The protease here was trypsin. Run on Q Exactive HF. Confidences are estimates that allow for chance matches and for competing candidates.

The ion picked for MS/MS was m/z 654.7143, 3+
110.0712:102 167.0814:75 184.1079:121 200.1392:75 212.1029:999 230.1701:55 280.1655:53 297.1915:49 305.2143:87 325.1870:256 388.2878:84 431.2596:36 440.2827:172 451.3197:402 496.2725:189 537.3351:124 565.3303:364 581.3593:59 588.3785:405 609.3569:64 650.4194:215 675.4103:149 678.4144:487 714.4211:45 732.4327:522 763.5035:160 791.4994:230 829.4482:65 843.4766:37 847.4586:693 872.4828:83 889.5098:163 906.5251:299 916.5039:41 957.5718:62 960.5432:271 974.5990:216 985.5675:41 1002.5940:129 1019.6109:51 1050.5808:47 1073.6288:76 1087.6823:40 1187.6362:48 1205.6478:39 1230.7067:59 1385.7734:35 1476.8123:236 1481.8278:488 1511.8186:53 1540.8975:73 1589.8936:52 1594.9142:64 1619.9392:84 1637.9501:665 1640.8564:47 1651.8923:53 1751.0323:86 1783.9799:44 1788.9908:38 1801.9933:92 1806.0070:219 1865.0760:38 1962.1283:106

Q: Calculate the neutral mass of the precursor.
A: Computed: 1961.121 Da. Method: (m/z − 1.00728) × 3.

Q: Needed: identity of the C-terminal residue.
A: Lysine, K.

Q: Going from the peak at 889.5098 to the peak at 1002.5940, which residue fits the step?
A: Taking the difference yields 113.0842, in agreement with leucine or isoleucine (L/I), residue mass 113.0841.

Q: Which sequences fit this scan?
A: (+304.21)-PNLPYLIDGSHK(+304.21)
Confidence in the match: high, 99%

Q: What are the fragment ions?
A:
ion	m/z
imm. H	110.07
tag ion	305.21
int NLP	325.19
y1	451.32
y2	588.38
y3	675.41
y4-H2O	714.42
y4	732.43
y5-H2O	829.45
y5	847.46
b5-NH3	872.48
b5	889.51
y6	960.54
a6	974.60
b6-NH3	985.57
b6	1002.59
y7	1073.63
b8	1230.71
b11	1511.82
precursor	1962.13

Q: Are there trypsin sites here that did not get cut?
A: The peptide contains none.

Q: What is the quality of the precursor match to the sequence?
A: Expected m/z 654.7150; deviation -1.1 ppm.

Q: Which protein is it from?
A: Glutathione S-transferase Mu 2 (Gstm2, P08010), residues 58 to 69 (other genes whose proteins hold it: 5).